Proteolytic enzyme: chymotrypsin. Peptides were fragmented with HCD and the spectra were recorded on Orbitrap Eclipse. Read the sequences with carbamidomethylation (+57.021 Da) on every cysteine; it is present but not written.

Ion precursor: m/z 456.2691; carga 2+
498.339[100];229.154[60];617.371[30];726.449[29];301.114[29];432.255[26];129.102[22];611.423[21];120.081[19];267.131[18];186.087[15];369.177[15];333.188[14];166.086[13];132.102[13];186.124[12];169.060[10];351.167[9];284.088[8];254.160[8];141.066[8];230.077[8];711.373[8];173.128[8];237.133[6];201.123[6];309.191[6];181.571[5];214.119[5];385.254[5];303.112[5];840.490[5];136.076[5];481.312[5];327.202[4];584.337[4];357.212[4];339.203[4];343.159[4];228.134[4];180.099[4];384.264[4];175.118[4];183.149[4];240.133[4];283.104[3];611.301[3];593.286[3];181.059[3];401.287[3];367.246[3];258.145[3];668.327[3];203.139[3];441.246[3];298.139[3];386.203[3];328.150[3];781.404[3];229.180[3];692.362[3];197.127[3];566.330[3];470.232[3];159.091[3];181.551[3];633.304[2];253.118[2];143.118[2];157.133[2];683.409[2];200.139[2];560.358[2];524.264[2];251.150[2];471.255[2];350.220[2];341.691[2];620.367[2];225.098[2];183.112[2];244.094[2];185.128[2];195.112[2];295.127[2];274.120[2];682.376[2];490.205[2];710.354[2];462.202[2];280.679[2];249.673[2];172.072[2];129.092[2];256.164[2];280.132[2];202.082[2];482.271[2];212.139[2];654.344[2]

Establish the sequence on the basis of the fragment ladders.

Precursor at m/z 456.2691 and 2+, hence neutral mass 910.524 Da.

y series, read from the C-terminus, beginning at water plus a proton (19.018):
y1 132.102: +113.084 = L/I
y3 401.287: +269.185 = a gap consistent with L/I + R
y4 498.339: +97.052 = P
y5 611.423: +113.084 = L/I
y6 726.449: +115.026 = D
y7 840.490: +114.041 = N
Whole peptide (MH+) minus the last y ion: 71.04 = A

Here is the b series, read from the N-terminus and starting from a proton (1.007):
b2 186.087: +185.080 = a gap consistent with A + N, or G + Q
b3 301.114: +115.027 = D

So far the sequence reads ANDLP<269.185>L, with masses in place of the unread parts. L stands for leucine or isoleucine, which have the same mass.

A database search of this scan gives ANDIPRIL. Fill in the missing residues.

269.185 = RI (calculated 269.185)
The peptide's calculated mass is 910.524 Da.

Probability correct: 99%
Peak identities: [(132.10, "y1"), (401.29, "y3"), (498.34, "y4"), (249.67, "y4++"), (611.42, "y5"), (726.45, "y6"), (840.49, "y7"), (186.09, "b2"), (301.11, "b3"), (384.26, "y3-NH3"), (481.31, "y4-NH3"), (169.06, "b2-NH3"), (283.10, "b3-H2O"), (284.09, "b3-NH3"), (343.16, "int(NDI)"), (367.25, "int(IPR)"), (482.27, "int(DIPR)")]